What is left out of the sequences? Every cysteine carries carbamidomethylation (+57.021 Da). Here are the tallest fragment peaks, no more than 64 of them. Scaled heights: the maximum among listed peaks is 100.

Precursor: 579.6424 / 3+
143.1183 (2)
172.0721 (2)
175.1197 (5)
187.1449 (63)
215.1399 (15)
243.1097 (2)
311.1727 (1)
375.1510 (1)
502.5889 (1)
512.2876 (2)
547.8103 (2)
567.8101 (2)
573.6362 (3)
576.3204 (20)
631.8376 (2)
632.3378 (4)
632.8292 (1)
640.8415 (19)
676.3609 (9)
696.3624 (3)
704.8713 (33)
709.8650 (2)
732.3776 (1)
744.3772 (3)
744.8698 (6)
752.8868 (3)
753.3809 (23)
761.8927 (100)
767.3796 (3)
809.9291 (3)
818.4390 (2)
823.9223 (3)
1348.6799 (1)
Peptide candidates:
- TLNGAEGASNSKLYRR	99%
PTMs: none
Calculated monoisotopic mass: 1735.8965 Da
Intensity explained: 91%
Backbone bonds with an ion: 9 of 15
Protein match: RUN domain-containing protein 3A (RUNDC3A, Q59EK9)
Protein positions: 349-364
Organism: Homo sapiens
Annotated peaks: y1 = 175.1197; y8++ = 512.2876; y9++ = 547.8103; y10++ = 576.3204; y11++ = 640.8415; y12++ = 676.3609; y13++ = 704.8713; y14++ = 761.8927; y15++ = 818.4390; b2 = 215.1399; y10-NH3++ = 567.8101; y11-H2O++ = 631.8376; y13-NH3++ = 696.3624; y14-H2O++ = 752.8868; y14-NH3++ = 753.3809; y15-NH3++ = 809.9291; b3-H2O = 311.1727; a2 = 187.1449; precursor-H2O+++ = 573.6362; int(NG) = 172.0721; int(NGA) = 243.1097

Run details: The sample was prepared from Homo sapiens. Precursors were fragmented using HCD.